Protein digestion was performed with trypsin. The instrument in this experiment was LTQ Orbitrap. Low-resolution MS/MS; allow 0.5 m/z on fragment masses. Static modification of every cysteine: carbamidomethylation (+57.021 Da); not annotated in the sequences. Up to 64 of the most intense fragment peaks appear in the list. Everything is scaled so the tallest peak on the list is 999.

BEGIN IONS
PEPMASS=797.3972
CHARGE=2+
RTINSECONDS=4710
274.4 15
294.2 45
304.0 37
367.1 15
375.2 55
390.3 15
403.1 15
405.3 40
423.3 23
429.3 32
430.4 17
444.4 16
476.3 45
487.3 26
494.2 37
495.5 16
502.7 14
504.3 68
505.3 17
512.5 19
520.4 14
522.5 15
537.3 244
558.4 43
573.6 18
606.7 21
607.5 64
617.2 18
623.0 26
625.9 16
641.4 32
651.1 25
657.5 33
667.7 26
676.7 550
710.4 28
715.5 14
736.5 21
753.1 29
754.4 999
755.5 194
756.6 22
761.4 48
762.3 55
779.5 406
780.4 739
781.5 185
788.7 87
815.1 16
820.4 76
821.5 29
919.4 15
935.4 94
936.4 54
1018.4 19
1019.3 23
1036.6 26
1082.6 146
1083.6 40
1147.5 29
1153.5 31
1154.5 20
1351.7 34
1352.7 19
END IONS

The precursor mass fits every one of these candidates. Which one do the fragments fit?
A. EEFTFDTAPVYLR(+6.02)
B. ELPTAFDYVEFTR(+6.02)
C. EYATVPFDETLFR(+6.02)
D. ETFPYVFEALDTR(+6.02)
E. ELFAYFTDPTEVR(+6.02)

B
The number of matched b and y ions is 1 for A, 11 for B, 2 for C, 2 for D and 4 for E.

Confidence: confident
Peak annotations: 423.3 (b4-H2O+), 429.3 (y3+), 494.2 (b5-H2O+), 558.4 (y4+), 641.4 (b6-H2O+), 657.5 (y5+), 676.7 (y11++), 788.7 (precursor-H2O++), 820.4 (y6+), 821.5 (y6+ isotope), 935.4 (y7+), 936.4 (y7+ isotope), 1036.6 (b9+), 1082.6 (y8+), 1083.6 (y8+ isotope), 1147.5 (b10-H2O+), 1153.5 (y9+), 1154.5 (y9+ isotope), 1351.7 (y11+), 1352.7 (y11+ isotope)